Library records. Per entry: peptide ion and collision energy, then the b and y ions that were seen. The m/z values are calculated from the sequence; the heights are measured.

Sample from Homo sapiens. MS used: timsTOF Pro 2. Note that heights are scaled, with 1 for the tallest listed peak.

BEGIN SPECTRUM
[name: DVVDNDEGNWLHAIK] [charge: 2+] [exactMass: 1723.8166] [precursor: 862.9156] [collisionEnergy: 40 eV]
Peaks
260.197[0.800] y2
429.198[0.785] b4
468.293[1.000] y4
581.377[0.600] y5
658.268[0.600] b6
767.456[0.800] y6
1182.590[0.600] y10
END SPECTRUM

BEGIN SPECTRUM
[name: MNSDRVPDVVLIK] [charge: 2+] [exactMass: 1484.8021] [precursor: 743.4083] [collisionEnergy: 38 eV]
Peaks
260.197[0.524] y2
373.281[0.605] y3
472.349[0.153] y4
703.319[0.557] b6
783.497[0.242] y7
915.399[1.000] b8
1014.467[0.581] b9
1038.667[0.419] y9
1113.536[0.532] b10
1226.620[0.347] b11
1240.726[0.258] y11
1339.704[0.282] b12
END SPECTRUM

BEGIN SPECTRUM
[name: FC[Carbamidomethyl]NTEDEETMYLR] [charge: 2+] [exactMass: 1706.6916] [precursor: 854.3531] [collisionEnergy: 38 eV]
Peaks
288.203[0.504] y2
308.106[0.891] b2
422.149[0.588] b3
451.266[1.000] y3
523.197[0.546] b4
582.307[0.714] y4
652.240[0.428] b5
683.354[0.546] y5
767.266[0.412] b6
812.397[0.311] y6
941.440[0.655] y7
1056.467[0.496] y8
1185.509[0.445] y9
1286.557[0.084] y10
1400.600[0.084] y11
END SPECTRUM

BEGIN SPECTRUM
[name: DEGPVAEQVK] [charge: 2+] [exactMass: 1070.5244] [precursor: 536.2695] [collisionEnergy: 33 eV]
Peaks
374.240[1.000] y3
503.282[0.324] y4
574.320[0.669] y5
673.388[0.576] y6
770.441[0.576] y7
827.462[0.633] y8
END SPECTRUM

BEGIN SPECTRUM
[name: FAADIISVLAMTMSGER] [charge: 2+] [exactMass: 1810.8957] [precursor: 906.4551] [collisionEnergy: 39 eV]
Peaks
361.183[0.283] y3
405.177[1.000] b4
448.215[0.396] y4
518.261[0.909] b5
579.255[0.647] y5
631.345[0.540] b6
680.303[0.337] y6
718.377[0.225] b7
811.344[0.390] y7
817.445[0.465] b8
882.381[0.465] y8
930.529[0.139] b9
995.465[0.460] y9
1001.567[0.187] b10
1094.533[0.642] y10
1181.565[0.438] y11
1294.649[0.300] y12
1407.733[0.241] y13
1522.760[0.251] y14
END SPECTRUM